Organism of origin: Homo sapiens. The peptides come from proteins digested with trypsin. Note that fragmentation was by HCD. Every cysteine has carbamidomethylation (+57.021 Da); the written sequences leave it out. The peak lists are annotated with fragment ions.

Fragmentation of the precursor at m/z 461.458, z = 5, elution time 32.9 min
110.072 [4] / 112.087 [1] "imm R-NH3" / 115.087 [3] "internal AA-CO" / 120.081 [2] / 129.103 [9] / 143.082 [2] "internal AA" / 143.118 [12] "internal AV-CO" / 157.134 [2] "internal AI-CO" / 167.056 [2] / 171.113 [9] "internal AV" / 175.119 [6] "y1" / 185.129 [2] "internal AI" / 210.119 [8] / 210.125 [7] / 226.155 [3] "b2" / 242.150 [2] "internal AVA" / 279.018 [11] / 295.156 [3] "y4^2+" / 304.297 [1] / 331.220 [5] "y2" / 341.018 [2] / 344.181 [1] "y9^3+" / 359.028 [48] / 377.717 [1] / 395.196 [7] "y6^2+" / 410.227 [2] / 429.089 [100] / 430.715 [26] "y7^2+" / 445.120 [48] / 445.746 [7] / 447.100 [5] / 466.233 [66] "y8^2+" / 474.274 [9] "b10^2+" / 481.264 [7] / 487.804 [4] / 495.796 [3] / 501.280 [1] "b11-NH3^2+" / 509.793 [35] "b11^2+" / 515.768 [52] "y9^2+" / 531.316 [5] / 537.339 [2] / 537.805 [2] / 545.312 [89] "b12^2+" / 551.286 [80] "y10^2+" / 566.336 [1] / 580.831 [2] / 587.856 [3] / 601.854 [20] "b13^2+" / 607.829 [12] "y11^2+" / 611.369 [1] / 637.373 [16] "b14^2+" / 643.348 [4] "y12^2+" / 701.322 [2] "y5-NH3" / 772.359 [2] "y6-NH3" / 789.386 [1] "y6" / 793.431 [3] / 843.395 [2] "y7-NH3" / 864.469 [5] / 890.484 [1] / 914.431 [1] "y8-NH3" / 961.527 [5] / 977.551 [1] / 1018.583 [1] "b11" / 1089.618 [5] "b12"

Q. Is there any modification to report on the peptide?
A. No, there is none to report.

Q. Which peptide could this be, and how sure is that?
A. KPPARPSAAAAAIAVAAAEEERR - 99%

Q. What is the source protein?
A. U3 small nucleolar RNA-associated protein 18 homolog (UTP18, Q9Y5J1), residues 49 to 71.

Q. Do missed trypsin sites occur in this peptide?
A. The enzyme failed to cut after R22, giving a count of 1.